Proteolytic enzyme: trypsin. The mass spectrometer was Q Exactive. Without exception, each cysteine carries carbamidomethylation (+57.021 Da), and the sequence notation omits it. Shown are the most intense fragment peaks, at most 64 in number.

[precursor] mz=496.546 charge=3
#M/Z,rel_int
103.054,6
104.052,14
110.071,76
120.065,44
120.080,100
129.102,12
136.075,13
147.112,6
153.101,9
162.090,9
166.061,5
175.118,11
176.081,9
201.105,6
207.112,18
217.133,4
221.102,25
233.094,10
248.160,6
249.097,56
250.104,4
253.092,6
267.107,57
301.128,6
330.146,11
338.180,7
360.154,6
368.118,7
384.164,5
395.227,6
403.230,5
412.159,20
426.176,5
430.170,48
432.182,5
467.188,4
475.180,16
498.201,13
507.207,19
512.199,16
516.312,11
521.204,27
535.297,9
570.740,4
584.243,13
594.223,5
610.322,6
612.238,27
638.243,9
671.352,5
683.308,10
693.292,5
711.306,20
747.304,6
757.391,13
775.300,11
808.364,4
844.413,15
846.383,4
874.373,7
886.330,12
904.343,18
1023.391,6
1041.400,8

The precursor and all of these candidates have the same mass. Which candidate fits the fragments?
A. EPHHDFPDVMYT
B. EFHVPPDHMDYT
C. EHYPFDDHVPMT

EHYPFDDHVPMT (C).

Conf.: very strong, 99%
Identified fragments:
y1 120.065
b2 267.107
b3 430.170
b7 904.343
b8 1041.400
b8 2+ 521.204
b9 2+ 570.740
y2-H2O 233.094
y3-H2O 330.146
b2-H2O 249.097
b3-H2O 412.159
b7-H2O 886.330
b8-H2O 1023.391
b8-H2O 2+ 512.199
int. DH 253.092
int. HY 301.128
int. PFD 360.154
int. DDH 368.118
int. DDHV 467.188
int. PFDD 475.180
int. PFDDH 612.238
int. PFDDHV 711.306
imm(M) 104.052
imm(H) 110.071
imm(F) 120.080
imm(Y) 136.075